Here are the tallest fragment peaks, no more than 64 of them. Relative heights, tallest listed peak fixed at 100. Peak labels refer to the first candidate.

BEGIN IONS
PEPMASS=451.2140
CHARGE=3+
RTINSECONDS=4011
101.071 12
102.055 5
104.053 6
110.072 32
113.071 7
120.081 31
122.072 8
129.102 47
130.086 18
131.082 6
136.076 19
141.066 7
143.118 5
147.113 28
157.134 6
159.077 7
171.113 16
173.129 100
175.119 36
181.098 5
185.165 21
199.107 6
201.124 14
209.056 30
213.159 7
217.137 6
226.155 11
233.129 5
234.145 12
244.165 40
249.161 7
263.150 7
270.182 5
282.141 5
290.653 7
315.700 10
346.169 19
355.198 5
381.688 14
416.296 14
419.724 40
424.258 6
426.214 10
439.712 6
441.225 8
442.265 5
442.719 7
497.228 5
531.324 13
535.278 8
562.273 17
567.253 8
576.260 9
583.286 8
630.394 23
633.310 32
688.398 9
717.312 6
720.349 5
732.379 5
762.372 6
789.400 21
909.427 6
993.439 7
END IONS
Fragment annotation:
110.072 imm(H)
129.102 y1-H2O
130.086 y1-NH3
136.076 imm(Y)
147.113 y1
173.129 a2
201.124 b2
234.145 y2
439.712 y7++
497.228 y8++
567.253 y10-H2O++
576.260 y10++
583.286 y4
720.349 y5
993.439 y8
Leading candidate: SLGTDGTHYWSK
Probability: 0.99
Could also be: n/a
Modifications: none; Calculated monoisotopic mass: 1350.6204 Da; Mass error: -0.2 ppm; Bonds covered: 7 of 11; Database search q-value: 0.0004; Protein: Dihydropyrimidinase-related protein 1 (CRMP1, Q14194); Position in protein: 282-293; Stretches of unproven order: S1-L2, G3-T4, G6-T7, Y9-W10

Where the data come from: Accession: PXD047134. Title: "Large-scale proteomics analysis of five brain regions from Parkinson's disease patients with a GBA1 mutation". Derived from Homo sapiens. Conditions of this sample: material: brain tissue; clinical group: idiopathic Parkinson's disease. The digestion used trypsin. Fragmentation was carried out by HCD, with Q Exactive HF as the instrument.